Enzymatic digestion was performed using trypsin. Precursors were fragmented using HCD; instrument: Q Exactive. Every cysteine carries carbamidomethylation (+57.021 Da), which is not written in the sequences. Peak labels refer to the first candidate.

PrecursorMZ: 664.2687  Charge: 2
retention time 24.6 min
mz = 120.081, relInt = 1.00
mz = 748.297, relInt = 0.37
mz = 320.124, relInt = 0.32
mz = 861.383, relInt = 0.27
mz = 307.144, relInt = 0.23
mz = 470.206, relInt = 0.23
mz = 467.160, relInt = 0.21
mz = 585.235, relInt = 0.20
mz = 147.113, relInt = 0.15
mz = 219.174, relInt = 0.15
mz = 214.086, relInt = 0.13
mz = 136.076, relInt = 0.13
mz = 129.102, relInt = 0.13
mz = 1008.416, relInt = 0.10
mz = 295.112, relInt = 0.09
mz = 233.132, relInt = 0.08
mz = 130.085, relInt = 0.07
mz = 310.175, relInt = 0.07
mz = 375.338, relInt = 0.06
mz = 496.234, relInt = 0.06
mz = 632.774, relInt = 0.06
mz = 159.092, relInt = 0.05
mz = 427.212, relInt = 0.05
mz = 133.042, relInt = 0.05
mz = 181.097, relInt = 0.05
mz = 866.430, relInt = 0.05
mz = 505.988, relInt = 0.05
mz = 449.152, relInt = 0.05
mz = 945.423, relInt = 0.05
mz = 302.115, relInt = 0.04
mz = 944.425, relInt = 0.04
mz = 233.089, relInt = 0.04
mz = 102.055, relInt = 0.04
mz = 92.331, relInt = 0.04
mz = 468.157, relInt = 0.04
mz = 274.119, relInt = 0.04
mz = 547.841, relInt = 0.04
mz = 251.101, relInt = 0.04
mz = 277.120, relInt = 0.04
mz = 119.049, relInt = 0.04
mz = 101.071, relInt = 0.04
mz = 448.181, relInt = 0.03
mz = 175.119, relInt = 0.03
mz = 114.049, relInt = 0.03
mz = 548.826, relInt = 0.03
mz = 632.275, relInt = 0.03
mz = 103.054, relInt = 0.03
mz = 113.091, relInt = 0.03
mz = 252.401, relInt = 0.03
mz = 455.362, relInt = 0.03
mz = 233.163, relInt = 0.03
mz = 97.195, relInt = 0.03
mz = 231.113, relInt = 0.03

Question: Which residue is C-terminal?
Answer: Lysine [K].

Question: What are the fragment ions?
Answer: 147.11 [y1] | 307.14 [y2] | 470.21 [y3] | 585.24 [y4] | 748.30 [y5] | 861.38 [y6] | 1008.42 [y7] | 320.12 [b3] | 467.16 [b4] | 129.10 [y1-H2O] | 130.09 [y1-NH3] | 302.12 [b3-H2O] | 449.15 [b4-H2O] | 632.28 [p-CH4SO++] | 295.11 [internal FM[Oxidation]] | 120.08 [imm F] | 133.04 [imm C(cam)] | 136.08 [imm Y]

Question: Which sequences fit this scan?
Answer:
#1 DGFM[Oxidation]IYDYCK 99%

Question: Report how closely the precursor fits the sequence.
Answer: Calc. m/z 664.2703, error -2.4 ppm.

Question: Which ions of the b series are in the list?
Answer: b3 and b4.